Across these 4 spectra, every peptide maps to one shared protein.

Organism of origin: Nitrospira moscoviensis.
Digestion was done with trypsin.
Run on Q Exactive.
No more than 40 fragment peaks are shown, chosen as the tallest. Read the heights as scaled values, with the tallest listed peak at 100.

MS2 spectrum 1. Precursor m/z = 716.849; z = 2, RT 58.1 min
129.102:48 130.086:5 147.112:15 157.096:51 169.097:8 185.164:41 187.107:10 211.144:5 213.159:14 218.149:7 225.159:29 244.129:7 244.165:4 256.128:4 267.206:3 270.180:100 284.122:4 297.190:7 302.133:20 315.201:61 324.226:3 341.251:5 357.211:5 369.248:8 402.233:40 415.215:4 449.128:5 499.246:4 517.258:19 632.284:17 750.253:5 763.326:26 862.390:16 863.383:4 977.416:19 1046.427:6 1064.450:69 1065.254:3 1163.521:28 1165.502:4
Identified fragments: 147.112 y(1) +K, 218.149 y(2) +A, 315.201 y(3) +P, 402.233 y(4) +S, 517.258 y(5) +D, 632.284 y(6) +D, 763.326 y(7) +M, 862.390 y(8) +V, 977.416 y(9) +D, 1064.450 y(10) +S, 1163.521 y(11) +V, 157.096 b(2) +GV, 270.180 b(3) +L, 369.248 b(4) +V, 130.086 y(1)-NH3, 297.190 y(3)-H2O, 499.246 y(5)-H2O, 129.102 a(2), 341.251 a(4), 169.097 internal PA, 185.164 internal VL-CO, 187.107 internal VS, 213.159 internal VL, 256.128 internal SPA, 284.122 internal VSD-H2O, 302.133 internal VSD, 415.215 internal LVSD, 449.128 internal MDDS
Possible peptides:
- GVLVSDVMDDSPAK: very strong

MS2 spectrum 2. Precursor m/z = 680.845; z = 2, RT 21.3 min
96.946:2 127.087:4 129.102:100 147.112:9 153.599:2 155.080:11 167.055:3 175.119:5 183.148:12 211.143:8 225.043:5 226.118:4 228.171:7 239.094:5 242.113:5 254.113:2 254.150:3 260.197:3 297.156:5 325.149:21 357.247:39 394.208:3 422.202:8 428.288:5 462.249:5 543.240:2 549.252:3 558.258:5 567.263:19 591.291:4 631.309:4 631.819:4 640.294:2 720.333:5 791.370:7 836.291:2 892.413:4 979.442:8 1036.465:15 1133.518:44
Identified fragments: 175.119 y(1) +R, 462.249 y(4) +MGV, 591.291 y(5) +E, 720.333 y(6) +E, 791.370 y(7) +A, 892.413 y(8) +T, 979.442 y(9) +S, 1036.465 y(10) +G, 1133.518 y(11) +P, 567.263 y(11)++, 631.309 y(12)++ +K, 228.171 b(2) +VK, 558.258 y(11)-H2O++, 211.143 b(2)-NH3, 242.113 internal PGS, 543.240 internal PGSTAE
Possible peptides:
- VKPGSTAEEMGVR: very strong

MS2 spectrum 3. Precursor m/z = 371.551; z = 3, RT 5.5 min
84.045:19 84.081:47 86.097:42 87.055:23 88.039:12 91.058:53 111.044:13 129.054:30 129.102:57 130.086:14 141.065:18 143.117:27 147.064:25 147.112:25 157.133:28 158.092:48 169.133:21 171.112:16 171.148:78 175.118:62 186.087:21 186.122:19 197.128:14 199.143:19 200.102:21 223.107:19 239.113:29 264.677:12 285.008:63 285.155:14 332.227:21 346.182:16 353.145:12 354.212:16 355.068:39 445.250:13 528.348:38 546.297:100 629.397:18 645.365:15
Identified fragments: 147.112 y(1) +K, 332.227 y(3) +GK, 528.348 y(5) +PV, 264.677 y(5)++, 629.397 y(6) +T, 186.087 b(2) +NA, 285.155 b(3) +V, 129.102 y(1)-H2O, 130.086 y(1)-NH3, 87.055 a(1), 158.092 a(2), 84.045 imm Q-NH3, 84.081 imm K-NH3
Possible peptides:
- NAVAQTPVGKK: very strong

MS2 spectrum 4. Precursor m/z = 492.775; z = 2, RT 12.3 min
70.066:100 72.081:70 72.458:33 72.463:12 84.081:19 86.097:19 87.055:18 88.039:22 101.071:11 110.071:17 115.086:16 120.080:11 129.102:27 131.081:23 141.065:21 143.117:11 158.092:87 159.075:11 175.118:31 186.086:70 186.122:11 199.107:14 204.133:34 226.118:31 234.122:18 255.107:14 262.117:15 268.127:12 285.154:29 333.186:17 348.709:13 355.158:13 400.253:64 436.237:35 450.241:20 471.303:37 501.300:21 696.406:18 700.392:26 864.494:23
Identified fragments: 204.133 y(2) +GK, 400.253 y(4) +PV, 501.300 y(5) +T, 700.392 y(7) +AQ, 186.086 b(2) +NA, 285.154 b(3) +V, 129.102 y(1)-H2O, 186.122 y(2)-H2O, 268.127 b(3)-NH3, 87.055 a(1), 158.092 a(2), 199.107 internal TP, 70.066 imm P, 72.081 imm V, 84.081 imm K-NH3, 101.071 imm Q
Possible peptides:
- NAVAQTPVGK: very strong

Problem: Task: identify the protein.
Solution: Putative periplasmic serine endoprotease DegP-like (NITMOv2_3472, A0A0K2GG75).

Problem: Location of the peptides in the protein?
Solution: GVLVSDVMDDSPAK (330-343), NAVAQTPVGK (369-378), NAVAQTPVGKK (369-379), VKPGSTAEEMGVR (452-464).

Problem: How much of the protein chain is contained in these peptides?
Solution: 38 of 513 residues, which is 7%.